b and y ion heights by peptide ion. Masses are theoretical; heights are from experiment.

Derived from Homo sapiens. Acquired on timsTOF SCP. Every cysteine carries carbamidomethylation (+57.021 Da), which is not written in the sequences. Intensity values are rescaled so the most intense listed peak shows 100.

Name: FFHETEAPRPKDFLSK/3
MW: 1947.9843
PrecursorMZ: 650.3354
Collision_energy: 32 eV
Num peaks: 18
234.145 100 y2
347.229 60 y3
431.690 19 b7++
432.203 61 b3
494.297 49 y4
544.317 39 y9++
558.267 32 b9++
561.246 46 b4
579.835 81 y10++
609.324 17 y5
644.356 19 y11++
694.880 58 y12++
759.402 37 y13++
791.336 9 b6
827.931 55 y14++
834.472 41 y7
858.431 43 b14++
901.947 54 b15++

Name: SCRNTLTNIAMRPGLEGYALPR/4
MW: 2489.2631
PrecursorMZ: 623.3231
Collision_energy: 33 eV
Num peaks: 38
248.070 7 b2
272.172 12 y2
310.134 26 b5++
310.182 4 y5++
366.677 12 b6++
385.256 17 y3
404.171 9 b3
417.200 12 b7++
456.293 19 y4
474.222 18 b8++
488.267 11 y9++
518.214 12 b4
530.764 8 b9++
536.793 23 y10++
566.282 6 b10++
614.844 6 y11++
619.262 19 b5
619.356 14 y5
631.803 15 b11++
676.378 9 y6
680.364 26 y12++
709.853 8 b12++
715.882 100 y13++
732.346 20 b6
772.424 20 y14++
786.890 12 b14++
805.420 7 y7
829.446 34 y15++
833.393 30 b7
843.432 7 b15++
879.970 36 y16++
918.504 4 y8
947.436 16 b8
975.526 4 y9
1017.996 7 b18++
1053.515 7 b19++
1072.579 4 y10
1131.557 3 b10

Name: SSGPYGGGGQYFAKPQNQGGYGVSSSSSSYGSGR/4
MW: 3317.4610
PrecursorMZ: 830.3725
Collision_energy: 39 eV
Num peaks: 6
376.194 71 y4
531.228 100 y11++
539.257 18 y5
609.273 40 y13++
713.321 49 y7
974.417 93 y10

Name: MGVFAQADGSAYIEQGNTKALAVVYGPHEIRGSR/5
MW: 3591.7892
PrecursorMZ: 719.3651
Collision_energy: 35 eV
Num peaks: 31
288.138 29 b3
294.682 24 y5++
319.172 24 y3
435.206 34 b4
475.274 18 y4
476.260 100 y8++
504.770 52 y9++
506.243 57 b5
586.302 50 y10++
588.358 30 y5
634.302 33 b6
635.836 19 y11++
685.370 34 y12++
705.339 13 b7
717.400 11 y6
720.889 36 y13++
777.431 24 y14++
812.950 35 y15++
820.366 17 b8
854.459 32 y7
876.997 15 y16++
877.387 15 b9
927.521 21 y17++
951.512 21 y8
984.542 12 y18++
1008.533 5 y9
1013.053 10 y19++
1035.456 14 b11
1198.146 22 y22++
1198.520 29 b12
1440.771 24 y13

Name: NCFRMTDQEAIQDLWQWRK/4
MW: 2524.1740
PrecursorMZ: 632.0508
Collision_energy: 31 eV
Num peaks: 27
275.081 42 b2
355.149 31 b5++
402.219 44 y5++
405.673 45 b6++
458.761 35 y6++
463.186 42 b7++
489.293 42 y3
516.275 22 y7++
527.216 34 b8++
578.250 19 b4
580.304 50 y8++
591.737 24 b9++
617.352 100 y4
627.255 55 b10++
636.846 37 y9++
672.365 73 y10++
709.291 24 b5
736.886 58 y11++
803.431 56 y5
805.340 28 b13++
810.339 6 b6
916.515 8 y6
925.365 14 b7
1031.542 42 y7
1053.424 20 b8
1159.601 11 y8
1182.467 18 b9

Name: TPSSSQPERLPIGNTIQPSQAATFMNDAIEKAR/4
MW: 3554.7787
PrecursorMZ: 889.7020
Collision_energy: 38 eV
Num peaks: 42
344.211 49 y6++
373.172 40 b4
374.251 38 y3
458.746 48 y8++
460.204 67 b5
503.294 52 y4
524.266 73 y9++
542.275 34 b10++
588.262 16 b6
590.801 63 b11++
597.800 44 y10++
616.378 36 y5
647.344 56 b12++
648.324 99 y11++
675.854 54 b13++
683.843 47 y12++
685.315 45 b7
687.415 99 y6
719.361 68 y13++
732.876 31 b14++
783.391 71 y14++
783.400 79 b15++
802.442 56 y7
826.907 46 y15++
839.942 99 b16++
875.433 89 y16++
903.971 48 b17++
916.485 64 y8
939.462 100 y17++
970.459 48 b9
996.013 40 b19++
1047.525 68 y9
1060.043 17 b20++
1095.561 36 b21++
1131.080 17 b22++
1132.060 73 y21++
1181.604 38 b23++
1194.594 7 y10
1295.641 28 y11
1320.658 71 b25++
1350.701 44 b13
1464.744 19 b14